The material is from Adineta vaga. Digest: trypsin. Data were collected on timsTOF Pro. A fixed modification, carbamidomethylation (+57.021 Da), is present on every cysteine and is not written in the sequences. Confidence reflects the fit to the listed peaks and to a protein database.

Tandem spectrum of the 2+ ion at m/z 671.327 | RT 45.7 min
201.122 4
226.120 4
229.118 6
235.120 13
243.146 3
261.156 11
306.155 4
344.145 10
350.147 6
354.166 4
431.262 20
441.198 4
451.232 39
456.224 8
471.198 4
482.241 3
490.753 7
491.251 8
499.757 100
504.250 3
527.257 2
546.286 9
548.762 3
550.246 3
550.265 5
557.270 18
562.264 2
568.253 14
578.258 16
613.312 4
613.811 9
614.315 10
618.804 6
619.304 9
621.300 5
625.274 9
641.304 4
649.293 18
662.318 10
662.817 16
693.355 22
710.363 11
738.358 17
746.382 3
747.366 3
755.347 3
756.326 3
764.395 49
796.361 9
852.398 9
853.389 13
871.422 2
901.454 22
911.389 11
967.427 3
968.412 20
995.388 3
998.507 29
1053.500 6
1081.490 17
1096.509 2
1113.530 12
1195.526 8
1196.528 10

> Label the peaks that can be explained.
y2 261.156; y4 431.262; y5 546.286; y6 693.355; y7 764.395; y8 901.454; y8++ 451.232; y9 998.507; y9++ 499.757; y10 1113.530; y10++ 557.270; y11++ 613.811; b2 229.118; b3 344.145; b4 441.198; b5 578.258; b6 649.293; b7 796.361; b8 911.389; b9 968.412; b10 1081.490; y2-H2O 243.146; y7-H2O 746.382; y7-NH3 747.366; y9-H2O++ 490.753; y10-NH3 1096.509; y10-NH3++ 548.762; a2 201.122; a5 550.265; a6 621.300; a10 1053.500; precursor-H2O++ 662.318; precursor-NH3++ 662.817; internal-PH 235.120; internal-PHA 306.155; internal-DPH 350.147; internal-HAFD 471.198; internal-PHAFD 568.253; internal-PHAFDG 625.274; y9-H2O++ 13C 491.251; y11++ 13C 614.315

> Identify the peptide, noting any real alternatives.
DIDPHAFDGLNK
Conf.: firm, 99%
Could also be: none found

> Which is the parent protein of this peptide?
Uncharacterized protein (XAT740_LOCUS20247, A0A814RV04, Adineta ricciae), residues 288 to 299 (not unique: other genes encoding it, 2).

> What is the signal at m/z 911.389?
m/z 911.389 = b8; the first 8 residues (DIDPHAFD), charge 1+.

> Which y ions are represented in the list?
y2, y4, y5, y6, y7, y8, y9, y10 and y11.

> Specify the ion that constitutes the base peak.
Ion: y9++. m/z: 499.757. Corresponds to the last 9 residues (PHAFDGLNK), charge 2+.